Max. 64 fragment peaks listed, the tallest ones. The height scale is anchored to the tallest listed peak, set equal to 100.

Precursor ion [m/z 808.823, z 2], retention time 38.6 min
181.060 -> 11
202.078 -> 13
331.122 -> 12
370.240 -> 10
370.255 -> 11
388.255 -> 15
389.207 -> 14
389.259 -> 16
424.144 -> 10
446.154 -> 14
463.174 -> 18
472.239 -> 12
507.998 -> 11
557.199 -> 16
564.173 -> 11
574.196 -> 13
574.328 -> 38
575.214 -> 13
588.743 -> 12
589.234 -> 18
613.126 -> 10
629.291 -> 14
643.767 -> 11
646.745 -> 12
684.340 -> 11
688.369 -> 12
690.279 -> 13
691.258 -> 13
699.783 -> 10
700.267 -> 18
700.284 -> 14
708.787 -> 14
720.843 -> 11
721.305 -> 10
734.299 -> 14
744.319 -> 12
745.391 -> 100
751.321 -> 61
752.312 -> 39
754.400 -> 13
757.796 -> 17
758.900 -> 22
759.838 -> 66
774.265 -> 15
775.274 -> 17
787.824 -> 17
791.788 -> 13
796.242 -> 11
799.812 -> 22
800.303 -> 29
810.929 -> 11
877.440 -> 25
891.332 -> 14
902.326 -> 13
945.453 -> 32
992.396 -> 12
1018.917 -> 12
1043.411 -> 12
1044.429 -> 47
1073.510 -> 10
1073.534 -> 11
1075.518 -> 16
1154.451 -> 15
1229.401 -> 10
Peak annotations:
  202.08 b2
  331.12 b3
  370.24 y3-H2O
  388.26 y3
  446.15 b4
  574.20 b5
  574.33 y4
  643.77 y10^2
  688.37 y5
  699.78 y11-NH3^2
  700.28 y11-NH3^2 M+1
  745.39 y6
  759.84 precursor-H3PO4^2
  774.27 b7-H3PO4
  799.81 precursor-H2O^2
  800.30 precursor-NH3^2
  945.45 y8-H3PO4
  1043.41 y8
  1073.51 y9-H3PO4
  1154.45 y9-NH3
  1229.40 b10
Proposed peptide: SNEDQS[Phospho]MGNWQIK
Assignment confidence: 0.99
Lower-ranked matches: none found
Modified residues: phosphorylation on S6; Elemental formula: C63H98N19O27PS; Explained intensity: 40%; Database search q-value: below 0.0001; Species: Homo sapiens; Precursor neutral mass: 1615.631 Da; Order taken from the database: S1-N2, S6-M7, Q11-K13

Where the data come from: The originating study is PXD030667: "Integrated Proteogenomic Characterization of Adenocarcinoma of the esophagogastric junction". The biological material was derived from Homo sapiens. Enzyme used for proteolysis: trypsin. Instrument used: autoflex.